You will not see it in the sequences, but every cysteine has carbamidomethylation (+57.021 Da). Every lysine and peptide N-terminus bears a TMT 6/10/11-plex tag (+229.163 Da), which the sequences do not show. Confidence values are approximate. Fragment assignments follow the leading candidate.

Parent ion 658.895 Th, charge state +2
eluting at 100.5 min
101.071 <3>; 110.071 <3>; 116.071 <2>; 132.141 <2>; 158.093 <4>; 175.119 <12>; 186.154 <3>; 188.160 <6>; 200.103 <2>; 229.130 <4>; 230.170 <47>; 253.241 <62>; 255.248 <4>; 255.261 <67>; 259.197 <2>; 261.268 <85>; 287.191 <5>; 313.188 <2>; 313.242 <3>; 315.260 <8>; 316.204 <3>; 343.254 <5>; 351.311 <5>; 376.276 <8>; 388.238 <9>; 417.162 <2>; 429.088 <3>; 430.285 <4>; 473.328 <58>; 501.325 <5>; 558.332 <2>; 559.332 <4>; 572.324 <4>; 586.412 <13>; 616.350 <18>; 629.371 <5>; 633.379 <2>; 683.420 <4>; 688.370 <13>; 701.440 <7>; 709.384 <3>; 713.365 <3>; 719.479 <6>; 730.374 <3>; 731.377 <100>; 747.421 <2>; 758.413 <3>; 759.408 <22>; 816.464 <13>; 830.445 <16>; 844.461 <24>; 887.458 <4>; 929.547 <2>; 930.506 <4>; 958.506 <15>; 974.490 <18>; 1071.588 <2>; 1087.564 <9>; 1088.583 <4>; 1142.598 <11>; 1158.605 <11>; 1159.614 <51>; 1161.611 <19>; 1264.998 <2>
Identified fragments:
| m/z | ion |
|---|---|
| 376.28 | y1 |
| 473.33 | y2 |
| 586.41 | y3 |
| 701.44 | y4 |
| 816.46 | y5 |
| 929.55 | y6 |
| 287.19 | b1 |
| 388.24 | b2 |
| 501.33 | b3 |
| 616.35 | b4 |
| 731.38 | b5 |
| 844.46 | b6 |
| 713.37 | b5-H2O |
| 259.20 | a1 |
| 230.17 | whole tag |
Potential peptides:
#1 GTIDDIPK	99%
Molecular formula: C53[13C]8H103N11[15N]2O18; Theoretical neutral mass: 1315.7753 Da; Share of listed intensity explained: 37%; Backbone bonds with an ion: 7 of 7; Source protein: DNA endonuclease RBBP8 (MGAL_10B029839, A0A8B6EYW9); Residues the ladder does not order: none
Apparently also in the isolation window: LSEEAAQLAR [z=2] - y1 175.12, b2 430.29, y5 558.33, b3 559.33, y6 629.37, b4 688.37, y7 758.41, b5 759.41, b6 830.45, y8 887.46, b7 958.51, y9 974.49, b8 1071.59

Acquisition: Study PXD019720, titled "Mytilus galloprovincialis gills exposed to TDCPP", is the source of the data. The biological source of the sample is Mytilus galloprovincialis. Conditions of this sample: run type: fraction series; material: gills; mixed conditions: control, solvent control (acetone) and TDCPP 10 µg/L at 7 and 28 days; extract: high pH reversed-phase peptide fraction; fraction: fraction 3. Protein cleavage by trypsin. These spectra were measured on LTQ Orbitrap Elite.